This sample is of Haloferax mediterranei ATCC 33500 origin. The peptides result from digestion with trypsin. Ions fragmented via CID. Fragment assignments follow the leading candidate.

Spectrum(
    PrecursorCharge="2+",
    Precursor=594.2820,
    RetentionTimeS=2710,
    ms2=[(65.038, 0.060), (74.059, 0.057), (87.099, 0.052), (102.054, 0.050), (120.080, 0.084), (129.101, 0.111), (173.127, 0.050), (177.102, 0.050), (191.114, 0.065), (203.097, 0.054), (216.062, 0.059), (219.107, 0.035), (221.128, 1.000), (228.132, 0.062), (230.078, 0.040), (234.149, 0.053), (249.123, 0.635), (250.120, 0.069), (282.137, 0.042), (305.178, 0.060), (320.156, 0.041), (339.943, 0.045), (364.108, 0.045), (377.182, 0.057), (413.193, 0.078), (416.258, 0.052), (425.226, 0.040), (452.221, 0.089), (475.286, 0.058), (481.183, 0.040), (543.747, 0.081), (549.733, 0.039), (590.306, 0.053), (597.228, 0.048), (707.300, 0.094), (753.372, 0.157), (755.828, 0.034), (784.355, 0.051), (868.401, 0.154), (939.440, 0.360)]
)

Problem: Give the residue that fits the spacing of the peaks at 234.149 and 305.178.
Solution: The peaks are 71.029 apart, matching alanine (A) with residue mass 71.037.

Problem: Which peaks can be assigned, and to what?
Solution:
| m/z | ion |
|---|---|
| 234.149 | y2 |
| 305.178 | y3 |
| 475.286 | y5 |
| 590.306 | y6 |
| 753.372 | y7 |
| 868.401 | y8 |
| 939.440 | y9 |
| 249.123 | b2 |
| 320.156 | b3 |
| 129.101 | y1-H2O |
| 74.059 | a1 |
| 221.128 | a2 |
| 120.080 | imm(F) |

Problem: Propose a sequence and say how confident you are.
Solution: {"TFADYN[+0.9840]GIASK": 0.98}

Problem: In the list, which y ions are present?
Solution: y2, y3, y5, y6, y7, y8 and y9.

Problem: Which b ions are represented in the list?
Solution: b2 and b3.